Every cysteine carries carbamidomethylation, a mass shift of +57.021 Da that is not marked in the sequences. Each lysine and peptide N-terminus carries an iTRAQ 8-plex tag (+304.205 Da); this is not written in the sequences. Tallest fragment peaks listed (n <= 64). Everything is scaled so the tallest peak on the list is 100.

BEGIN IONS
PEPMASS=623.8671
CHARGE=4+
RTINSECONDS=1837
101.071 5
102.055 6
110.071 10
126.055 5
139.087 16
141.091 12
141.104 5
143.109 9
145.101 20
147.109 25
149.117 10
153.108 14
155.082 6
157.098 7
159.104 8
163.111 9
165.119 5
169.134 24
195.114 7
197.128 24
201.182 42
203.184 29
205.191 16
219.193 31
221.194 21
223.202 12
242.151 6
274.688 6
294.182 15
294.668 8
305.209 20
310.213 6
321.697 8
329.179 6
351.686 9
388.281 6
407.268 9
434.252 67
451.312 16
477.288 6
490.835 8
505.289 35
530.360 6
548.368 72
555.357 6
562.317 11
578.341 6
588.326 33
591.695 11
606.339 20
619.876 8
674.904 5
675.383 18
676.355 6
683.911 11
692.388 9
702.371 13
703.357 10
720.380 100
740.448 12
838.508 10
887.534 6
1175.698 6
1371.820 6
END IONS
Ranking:
1. EATNPPVIQEEKPK - 99%
Mods: only the fixed ones
Chemical formula: C90[13C]21H186N27[15N]3O33
Theoretical neutral mass: 2491.4414 Da
Cleavages seen: 12 of 13
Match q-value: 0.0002
Order taken from the database: P6-V7
Interpreted peaks: 101.071 (immonium Q) | 102.055 (immonium E) | 169.134 (internal PV-CO) | 195.114 (internal PP) | 197.128 (internal PV) | 242.151 (internal IQ) | 274.688 (y2 2+) | 294.182 (internal PPV) | 305.209 (whole tag) | 434.252 (b1) | 451.312 (y1) | 477.288 (a2) | 490.835 (y3 2+) | 505.289 (b2) | 530.360 (y2-H2O) | 548.368 (y2) | 555.357 (y4 2+) | 578.341 (a3) | 588.326 (b3-H2O) | 591.695 (y10 3+) | 606.339 (b3) | 619.876 (y5 2+) | 674.904 (y6-H2O 2+) | 675.383 (y6-NH3 2+) | 683.911 (y6 2+) | 692.388 (a4) | 702.371 (b4-H2O) | 703.357 (b4-NH3) | 720.380 (b4) | 740.448 (y7 2+) | 838.508 (y9 2+)

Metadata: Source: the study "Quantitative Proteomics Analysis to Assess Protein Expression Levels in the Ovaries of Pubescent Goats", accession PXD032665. Sample: Capra hircus. Sample details: strain: Anhui white goat; material: ovary; itraq mix: prepubertal and pubertal ovaries. Protease for the digest: trypsin. Acquired on Q Exactive HF.